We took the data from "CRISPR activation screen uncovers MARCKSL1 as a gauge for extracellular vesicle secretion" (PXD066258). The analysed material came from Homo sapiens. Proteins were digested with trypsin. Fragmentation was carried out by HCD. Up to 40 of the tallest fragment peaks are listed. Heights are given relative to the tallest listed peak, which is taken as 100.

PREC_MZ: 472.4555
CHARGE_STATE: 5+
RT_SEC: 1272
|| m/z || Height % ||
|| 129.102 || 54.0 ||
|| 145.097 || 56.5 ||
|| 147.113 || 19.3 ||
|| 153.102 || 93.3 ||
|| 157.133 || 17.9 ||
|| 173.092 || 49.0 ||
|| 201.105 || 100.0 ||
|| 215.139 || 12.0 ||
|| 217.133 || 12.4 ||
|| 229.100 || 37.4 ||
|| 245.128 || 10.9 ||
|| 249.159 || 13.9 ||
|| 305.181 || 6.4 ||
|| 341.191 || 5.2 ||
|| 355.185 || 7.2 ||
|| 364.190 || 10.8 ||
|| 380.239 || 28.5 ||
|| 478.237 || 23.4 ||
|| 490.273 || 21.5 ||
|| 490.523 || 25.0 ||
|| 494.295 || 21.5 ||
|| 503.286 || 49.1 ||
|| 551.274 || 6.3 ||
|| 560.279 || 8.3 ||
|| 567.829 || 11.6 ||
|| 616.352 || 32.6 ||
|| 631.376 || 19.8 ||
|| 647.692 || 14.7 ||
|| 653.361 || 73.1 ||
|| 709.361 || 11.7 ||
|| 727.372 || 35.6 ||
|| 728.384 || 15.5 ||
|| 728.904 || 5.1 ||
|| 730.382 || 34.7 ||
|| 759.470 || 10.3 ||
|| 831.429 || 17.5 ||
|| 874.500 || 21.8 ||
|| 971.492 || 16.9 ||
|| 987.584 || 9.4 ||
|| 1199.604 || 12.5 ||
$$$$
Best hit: ATPMPSRPSTTPFIDKKPTSAK, 0.99
PTMs: none; Molecular formula: C104H172N28O32S; Error: -0.1 ppm; Backbone bonds with an ion: 11 of 21; Measured neutral mass: 2357.241 Da
Peak labels: y_1-18 at 129.102, a_2 at 145.097, y_1 at 147.113, b_2 at 173.092, y_3 at 305.181, internal PSR at 341.191, y_7(2+) at 380.239, y_9(2+) at 494.295, y_5 at 503.286, y_10(2+) at 567.829, y_11(2+) at 616.352, y_6 at 631.376, y_18(3+) at 653.361, y_7 at 759.470, y_8 at 874.500, y_9 at 987.584